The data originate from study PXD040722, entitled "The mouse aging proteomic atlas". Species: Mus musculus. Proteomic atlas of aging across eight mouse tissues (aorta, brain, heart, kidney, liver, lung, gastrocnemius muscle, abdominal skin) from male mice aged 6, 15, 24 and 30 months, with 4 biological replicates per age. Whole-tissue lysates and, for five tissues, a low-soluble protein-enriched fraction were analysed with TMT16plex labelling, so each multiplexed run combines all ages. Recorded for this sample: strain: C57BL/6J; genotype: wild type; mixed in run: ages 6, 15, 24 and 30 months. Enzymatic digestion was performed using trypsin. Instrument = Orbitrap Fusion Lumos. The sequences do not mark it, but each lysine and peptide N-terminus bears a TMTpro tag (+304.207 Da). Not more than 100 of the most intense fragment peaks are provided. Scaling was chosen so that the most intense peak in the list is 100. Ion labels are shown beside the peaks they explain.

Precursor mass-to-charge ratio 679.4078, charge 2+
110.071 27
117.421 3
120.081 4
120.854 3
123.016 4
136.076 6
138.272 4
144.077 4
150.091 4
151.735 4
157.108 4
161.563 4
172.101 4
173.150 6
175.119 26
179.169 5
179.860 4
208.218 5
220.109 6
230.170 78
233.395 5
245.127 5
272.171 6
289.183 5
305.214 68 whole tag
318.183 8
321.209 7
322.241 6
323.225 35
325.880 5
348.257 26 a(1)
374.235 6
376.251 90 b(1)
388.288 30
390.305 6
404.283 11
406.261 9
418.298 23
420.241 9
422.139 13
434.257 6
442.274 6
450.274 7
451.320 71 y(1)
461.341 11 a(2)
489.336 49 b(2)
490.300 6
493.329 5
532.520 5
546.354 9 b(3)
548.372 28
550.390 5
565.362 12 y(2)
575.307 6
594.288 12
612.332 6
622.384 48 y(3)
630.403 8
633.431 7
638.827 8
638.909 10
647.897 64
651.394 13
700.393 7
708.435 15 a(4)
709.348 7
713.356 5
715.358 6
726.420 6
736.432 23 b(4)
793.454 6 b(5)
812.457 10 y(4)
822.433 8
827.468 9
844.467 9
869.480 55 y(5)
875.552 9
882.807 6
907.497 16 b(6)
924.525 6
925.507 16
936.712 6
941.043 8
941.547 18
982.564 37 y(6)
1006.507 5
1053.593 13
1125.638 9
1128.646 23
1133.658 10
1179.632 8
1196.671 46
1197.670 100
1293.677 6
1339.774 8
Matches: {"AIGW[+3.9949]GNK": "90%"}
PTMs: oxidation to kynurenine on W4 | Monoisotopic mass: 1356.8011 Da | Error: -0.0 ppm | Cleavages seen: 6 of 6 | Source protein: Metaxin-2 (Mtx2, O88441) | Protein positions: 171-177 | Measured neutral mass: 1356.801 Da